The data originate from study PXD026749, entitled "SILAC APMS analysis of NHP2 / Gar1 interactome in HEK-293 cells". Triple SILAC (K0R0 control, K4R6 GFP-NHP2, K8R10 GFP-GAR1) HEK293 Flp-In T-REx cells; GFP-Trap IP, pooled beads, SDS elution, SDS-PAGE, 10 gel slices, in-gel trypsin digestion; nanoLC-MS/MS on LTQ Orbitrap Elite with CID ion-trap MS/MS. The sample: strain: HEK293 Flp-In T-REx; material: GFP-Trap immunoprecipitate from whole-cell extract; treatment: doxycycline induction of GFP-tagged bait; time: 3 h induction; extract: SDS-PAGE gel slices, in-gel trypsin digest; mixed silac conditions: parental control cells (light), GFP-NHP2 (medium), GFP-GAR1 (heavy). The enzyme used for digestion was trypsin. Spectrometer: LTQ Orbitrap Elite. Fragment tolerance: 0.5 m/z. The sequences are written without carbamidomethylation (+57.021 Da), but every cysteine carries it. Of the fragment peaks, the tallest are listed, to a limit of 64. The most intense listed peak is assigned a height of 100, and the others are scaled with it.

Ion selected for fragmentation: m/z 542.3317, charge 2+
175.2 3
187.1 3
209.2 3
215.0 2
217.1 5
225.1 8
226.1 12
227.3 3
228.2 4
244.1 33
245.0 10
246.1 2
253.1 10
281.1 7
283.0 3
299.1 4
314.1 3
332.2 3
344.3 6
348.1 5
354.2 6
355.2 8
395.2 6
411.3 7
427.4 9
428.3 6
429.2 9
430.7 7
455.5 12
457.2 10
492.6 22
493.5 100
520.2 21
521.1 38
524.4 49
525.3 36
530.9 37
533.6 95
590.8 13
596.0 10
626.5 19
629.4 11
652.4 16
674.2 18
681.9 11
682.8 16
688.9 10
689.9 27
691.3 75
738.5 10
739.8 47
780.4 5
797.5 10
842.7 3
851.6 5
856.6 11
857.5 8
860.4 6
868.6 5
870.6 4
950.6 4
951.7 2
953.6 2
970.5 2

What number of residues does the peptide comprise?
8 residues in total.

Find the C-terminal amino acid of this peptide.
R, that is, arginine.

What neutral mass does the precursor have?
Take the m/z, subtract 1.00728, multiply what remains by 2, and you get 1082.649 Da.

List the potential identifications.
LLR[+10.0083]R[+10.0083]NPER[+10.0083]
P(correct): 0.98
Lower-ranked matches: -

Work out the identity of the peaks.
mz,ion
533.6,p-H2O++
691.3,y5
525.3,y4
429.2,y6++
411.3,y3
314.1,y2
209.2,b2-H2O
953.6,y7-NH3
970.5,y7

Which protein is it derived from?
Serine/threonine-protein kinase N1 (PKN1, Q16512), residues 849 to 856 (not unique: other genes encoding it, 1).

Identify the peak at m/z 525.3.
For m/z 525.3, the assignment is y4: the last 4 residues (NPER), charge 1+.

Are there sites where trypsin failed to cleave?
No missed sites.

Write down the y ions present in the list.
y2, y3, y4, y5, y6 and y7.